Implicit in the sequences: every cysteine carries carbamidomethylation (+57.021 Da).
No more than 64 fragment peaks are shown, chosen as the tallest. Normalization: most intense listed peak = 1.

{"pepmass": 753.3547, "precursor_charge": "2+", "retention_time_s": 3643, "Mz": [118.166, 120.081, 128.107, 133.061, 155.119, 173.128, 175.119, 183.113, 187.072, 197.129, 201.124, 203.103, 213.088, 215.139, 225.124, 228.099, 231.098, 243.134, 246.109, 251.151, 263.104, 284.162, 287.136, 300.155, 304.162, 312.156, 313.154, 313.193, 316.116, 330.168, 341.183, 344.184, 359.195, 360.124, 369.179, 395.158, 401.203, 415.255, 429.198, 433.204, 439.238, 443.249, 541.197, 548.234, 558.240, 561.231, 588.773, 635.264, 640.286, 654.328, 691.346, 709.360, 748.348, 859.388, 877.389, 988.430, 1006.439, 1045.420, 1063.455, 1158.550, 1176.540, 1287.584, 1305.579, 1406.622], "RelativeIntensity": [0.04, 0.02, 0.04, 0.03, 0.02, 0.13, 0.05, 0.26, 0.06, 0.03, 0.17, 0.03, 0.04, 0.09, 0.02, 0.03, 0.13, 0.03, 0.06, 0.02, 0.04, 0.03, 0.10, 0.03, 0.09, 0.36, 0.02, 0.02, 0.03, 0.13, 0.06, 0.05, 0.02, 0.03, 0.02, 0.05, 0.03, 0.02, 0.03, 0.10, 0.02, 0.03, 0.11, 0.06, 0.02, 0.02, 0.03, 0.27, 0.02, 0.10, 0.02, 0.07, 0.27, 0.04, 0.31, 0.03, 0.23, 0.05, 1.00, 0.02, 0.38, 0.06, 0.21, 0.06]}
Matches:
- VTELGEELSDEER | 0.99
PTMs: none
Elemental formula: C61H100N16O28
Theoretical neutral mass: 1504.6893 Da
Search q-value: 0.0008
Organism: Danio rerio
Annotation: 175.12 (y1); 304.16 (y2); 433.20 (y3); 548.23 (y4); 635.26 (y5); 748.35 (y6); 877.39 (y7); 1006.44 (y8); 1063.46 (y9); 1176.54 (y10); 588.77 (y10^2+); 1305.58 (y11); 1406.62 (y12); 201.12 (b2); 330.17 (b3); 443.25 (b4); 287.14 (y2-NH3); 859.39 (y7-H2O); 988.43 (y8-H2O); 1287.58 (y11-H2O); 183.11 (b2-H2O); 312.16 (b3-H2O); 173.13 (a2); 415.26 (a4); 187.07 (int GE); 203.10 (int TE-CO); 213.09 (int TE-H2O); 215.14 (int EL-CO); 225.12 (int EL-H2O); 231.10 (int TE); 243.13 (int EL); 300.16 (int ELG); 316.12 (int GEE); 344.18 (int TEL); 401.20 (int TELG); 429.20 (int ELGE)

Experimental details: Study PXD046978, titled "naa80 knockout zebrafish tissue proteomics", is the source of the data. Sample source (organism): Danio rerio. Sample conditions: material: gut; genotype: wild type. Enzymatic digestion was performed using trypsin. Instrument and fragmentation method: Orbitrap Exploris 480, HCD.